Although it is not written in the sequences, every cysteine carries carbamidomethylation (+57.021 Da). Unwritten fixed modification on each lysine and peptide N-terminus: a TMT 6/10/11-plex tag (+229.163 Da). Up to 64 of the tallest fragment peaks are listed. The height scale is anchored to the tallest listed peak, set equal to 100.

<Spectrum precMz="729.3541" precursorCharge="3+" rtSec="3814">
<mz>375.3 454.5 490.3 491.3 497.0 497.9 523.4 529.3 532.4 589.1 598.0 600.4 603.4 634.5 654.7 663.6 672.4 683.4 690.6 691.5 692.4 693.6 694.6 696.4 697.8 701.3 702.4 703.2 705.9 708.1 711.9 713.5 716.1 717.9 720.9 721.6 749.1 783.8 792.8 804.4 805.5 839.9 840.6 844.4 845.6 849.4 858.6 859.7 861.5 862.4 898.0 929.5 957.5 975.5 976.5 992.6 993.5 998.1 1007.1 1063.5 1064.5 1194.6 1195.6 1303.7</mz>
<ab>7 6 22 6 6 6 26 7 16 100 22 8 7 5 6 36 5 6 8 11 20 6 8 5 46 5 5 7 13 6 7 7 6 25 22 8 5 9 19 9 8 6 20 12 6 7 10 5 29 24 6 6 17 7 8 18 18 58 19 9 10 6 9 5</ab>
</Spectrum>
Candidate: SSTEGSESSIMGNSIDTVR (confidence 90%)
Modifications: only the fixed ones | Formula: C84[13C]4H149N24[15N]O37S | Calculated monoisotopic mass: 2185.0371 Da | Precursor error: +1.5 ppm | Share of listed intensity explained: 43% | Source protein: Centrosomal protein of 97 kDa (CEP97, Q8IW35) | Position in protein: 723-741 | Residues the ladder does not order: S1-E4, S6-I10, T17-R19
Explained peaks: 375.3 y3+, 490.3 y4+, 491.3 y4+ isotope, 497.0 y9++, 532.4 b9-H2O++, 589.1 b10-H2O++, 598.0 b10++, 603.4 y5+, 634.5 b4+, 663.6 b11++, 672.4 y6-H2O+, 690.6 y6+, 691.5 b5+, 792.8 b14++, 804.4 y7+, 844.4 y8-NH3+, 845.6 y8-NH3+ isotope, 861.5 y8+, 975.5 y9-NH3+, 976.5 b8-H2O+, 992.6 y9+, 1063.5 b9-H2O+, 1194.6 b10+

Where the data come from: organism=Homo sapiens. Recorded for this sample: run type: fraction series; strain: Jurkat; material: cells; health: T-cell acute lymphoblastic leukemia cell line; time: 4 hours; tmt channels: vehicle (DMSO) x3, ALV1 1 µM, ALV2 1 µM; fraction: 8. Protease used: trypsin. The measurements used Orbitrap Fusion Lumos as the mass spectrometer and CID for fragmentation. The fragment scans are low resolution (about ±0.5 m/z).